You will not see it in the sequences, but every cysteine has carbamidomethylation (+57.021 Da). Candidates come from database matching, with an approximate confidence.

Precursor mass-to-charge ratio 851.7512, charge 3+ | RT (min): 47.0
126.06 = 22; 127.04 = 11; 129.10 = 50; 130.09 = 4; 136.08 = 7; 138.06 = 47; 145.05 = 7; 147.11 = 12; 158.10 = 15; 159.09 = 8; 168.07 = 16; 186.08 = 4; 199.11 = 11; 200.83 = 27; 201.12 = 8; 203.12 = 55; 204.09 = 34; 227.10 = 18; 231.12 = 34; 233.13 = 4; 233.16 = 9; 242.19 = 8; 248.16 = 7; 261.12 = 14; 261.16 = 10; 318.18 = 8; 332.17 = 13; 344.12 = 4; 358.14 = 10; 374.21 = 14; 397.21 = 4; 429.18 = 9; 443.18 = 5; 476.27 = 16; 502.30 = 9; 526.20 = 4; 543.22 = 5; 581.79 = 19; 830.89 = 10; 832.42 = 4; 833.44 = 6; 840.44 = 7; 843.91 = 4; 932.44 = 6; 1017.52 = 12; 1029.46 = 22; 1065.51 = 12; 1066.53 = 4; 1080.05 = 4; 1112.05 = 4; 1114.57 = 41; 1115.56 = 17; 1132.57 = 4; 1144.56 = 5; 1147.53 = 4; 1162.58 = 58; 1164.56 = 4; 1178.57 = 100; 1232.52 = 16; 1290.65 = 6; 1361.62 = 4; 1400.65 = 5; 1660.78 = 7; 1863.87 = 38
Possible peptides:
1) MVTPEM[Oxidation]ANPYLKPPSMSTSQSLK 85%
Mods: oxidation on M6
Theoretical neutral mass: 2552.2325 Da
Mass error: -0.3 ppm
Cleavages seen: 7 of 22
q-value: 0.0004
Order not fixed by the main ion series: M1-V2, P4-L11, P14-S21
Assigned peaks: y1-H2O = 129.10, y1-NH3 = 130.09, imm Y = 136.08, y1 = 147.11, a2 = 203.12, b2 = 231.12, y2-H2O = 242.19, b3 = 332.17, internal PYL = 374.21, internal PYLK = 502.30, y11^2 = 581.79, y10 = 1065.51, y11-H2O = 1144.56, b21^2 = 1147.53, y11 = 1162.58, y12 = 1290.65

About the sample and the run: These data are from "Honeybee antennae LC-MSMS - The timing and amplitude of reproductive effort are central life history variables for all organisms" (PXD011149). This one is from Apis mellifera. The protease used was trypsin. The instrument in this experiment was Q Exactive.